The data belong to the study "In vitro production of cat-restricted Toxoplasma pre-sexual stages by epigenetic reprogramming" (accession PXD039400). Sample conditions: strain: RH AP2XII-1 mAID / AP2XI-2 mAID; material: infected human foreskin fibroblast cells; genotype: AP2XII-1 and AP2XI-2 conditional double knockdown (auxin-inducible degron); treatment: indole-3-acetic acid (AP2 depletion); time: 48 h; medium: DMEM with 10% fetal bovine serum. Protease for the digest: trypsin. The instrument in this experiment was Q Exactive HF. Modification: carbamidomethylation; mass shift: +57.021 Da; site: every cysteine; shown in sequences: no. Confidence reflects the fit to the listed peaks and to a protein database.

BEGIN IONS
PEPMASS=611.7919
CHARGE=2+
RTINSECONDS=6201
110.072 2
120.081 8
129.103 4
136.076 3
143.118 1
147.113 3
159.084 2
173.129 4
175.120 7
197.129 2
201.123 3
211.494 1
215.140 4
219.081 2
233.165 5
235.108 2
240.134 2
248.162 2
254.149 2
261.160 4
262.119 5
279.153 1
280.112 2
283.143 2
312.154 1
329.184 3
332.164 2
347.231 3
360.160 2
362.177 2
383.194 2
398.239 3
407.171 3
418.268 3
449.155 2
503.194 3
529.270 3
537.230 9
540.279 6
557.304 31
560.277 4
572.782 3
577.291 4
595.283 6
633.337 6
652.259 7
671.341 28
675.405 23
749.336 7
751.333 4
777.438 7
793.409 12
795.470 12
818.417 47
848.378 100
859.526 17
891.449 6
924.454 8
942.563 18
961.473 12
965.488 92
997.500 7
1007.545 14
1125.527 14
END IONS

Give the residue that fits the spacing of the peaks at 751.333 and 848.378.
The gap amounts to 97.045; the matching residue is proline (P) at residue mass 97.053.

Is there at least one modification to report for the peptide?
No modification to report.

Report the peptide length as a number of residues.
11 amino acid residues.

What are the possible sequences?
GGFIPVDACMR
Match probability: 99%

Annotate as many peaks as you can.
| m/z | ion |
|---|---|
| 120.081 | Imm-F |
| 175.120 | y1 |
| 262.119 | b3 |
| 383.194 | PVDA internal |
| 537.230 | y4 |
| 652.259 | y5 |
| 751.333 | y6 |
| 848.378 | y7 |
| 961.473 | y8 |
Apparently also in the isolation window: TLM(+15.99)ALGSLAVTK/2 at m/z 610.85, with y1 147.113, b2 215.140, y2 248.162, y3 347.231, b3 362.177, y4 418.268, y7 675.405, y9 859.526